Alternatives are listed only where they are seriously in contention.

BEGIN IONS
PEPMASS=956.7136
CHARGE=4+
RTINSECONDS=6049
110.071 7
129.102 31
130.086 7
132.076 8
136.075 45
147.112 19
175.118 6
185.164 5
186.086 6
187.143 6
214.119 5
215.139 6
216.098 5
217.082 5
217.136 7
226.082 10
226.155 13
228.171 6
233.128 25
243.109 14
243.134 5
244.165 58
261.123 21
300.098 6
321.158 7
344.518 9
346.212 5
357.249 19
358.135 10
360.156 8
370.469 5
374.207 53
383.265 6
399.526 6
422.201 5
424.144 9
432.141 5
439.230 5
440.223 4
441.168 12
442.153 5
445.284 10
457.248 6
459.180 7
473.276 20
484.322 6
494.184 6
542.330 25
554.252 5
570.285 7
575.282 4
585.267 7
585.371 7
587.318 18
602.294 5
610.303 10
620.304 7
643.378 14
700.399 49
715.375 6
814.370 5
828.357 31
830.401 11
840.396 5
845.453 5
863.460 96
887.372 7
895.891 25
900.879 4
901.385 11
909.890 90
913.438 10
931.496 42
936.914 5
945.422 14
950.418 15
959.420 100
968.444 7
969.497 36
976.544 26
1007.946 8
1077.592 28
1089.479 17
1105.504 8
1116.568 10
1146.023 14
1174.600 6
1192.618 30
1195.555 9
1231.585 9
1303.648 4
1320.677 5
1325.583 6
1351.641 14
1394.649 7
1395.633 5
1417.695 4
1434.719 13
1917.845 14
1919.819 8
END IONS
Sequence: MLDLHTEQHGYSENYVPYLVNQDTLYGTGQLPK
Posterior probability: 99%
Chemical formula: C171H255N43O55S; Monoisotopic mass: 3822.8199 Da; Intensity explained: 75%; Bonds covered: 25 of 32; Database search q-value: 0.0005; From protein: Serine--tRNA ligase (serS, P0A8L3); Neutral mass: 3822.825 Da; Cleavage: one end was not made by the enzyme; Order not shown by the fragments: L2-D3, L4-H5, T6-E7, G10-Y11, S12-N14, G29-Q30
Peak annotations:
147.112	y1
244.165	y2
357.249	y3
542.330	y5
643.378	y6
700.399	y7
863.460	y8
976.544	y9
1077.592	y10
1192.618	y11
1320.677	y12
1434.719	y13
1231.585	y32(3+)
360.156	b3
610.303	b5
840.396	b7
968.444	b8
1105.504	b9
1325.583	b11
828.357	b14(2+)
909.890	b15(2+)
1917.845	b16
959.420	b16(2+)
1007.946	b17(2+)
1089.479	b18(2+)
1146.023	b19(2+)
1195.555	b20(2+)
129.102	y1-H2O
130.086	y1-NH3
226.155	y2-H2O
845.453	y8-H2O
1174.600	y11-H2O
1303.648	y12-NH3
1417.695	y13-NH3
1351.641	y24-NH3(2+)
900.879	b15-H2O(2+)
901.385	b15-NH3(2+)
950.418	b16-H2O(2+)
217.136	a2
186.086	internal GQ
187.143	internal TL-CO
214.119	internal VN
215.139	internal TL
216.098	internal GTG
217.082	internal SE
233.128	internal PY-CO
243.109	internal NQ
261.123	internal PY
358.135	internal NQD
374.207	internal PYL
459.180	internal NQDT
473.276	internal VPYL
494.184	internal YSEN
587.318	internal PYLVN
715.375	internal PYLVNQ
110.071	immonium H
136.075	immonium Y

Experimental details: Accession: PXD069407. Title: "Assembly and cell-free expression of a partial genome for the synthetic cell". A multicistronic plasmid carrying several genes relevant to a synthetic cell, forming a partial minimal genome, was expressed in the recombinant PURE cell-free system. Recorded for this sample: material: cell-free expression reaction (PURE system); time: 16 h at 37 °C; extract: tryptic digest. Digestion protease: trypsin. The spectra were recorded on Q Exactive.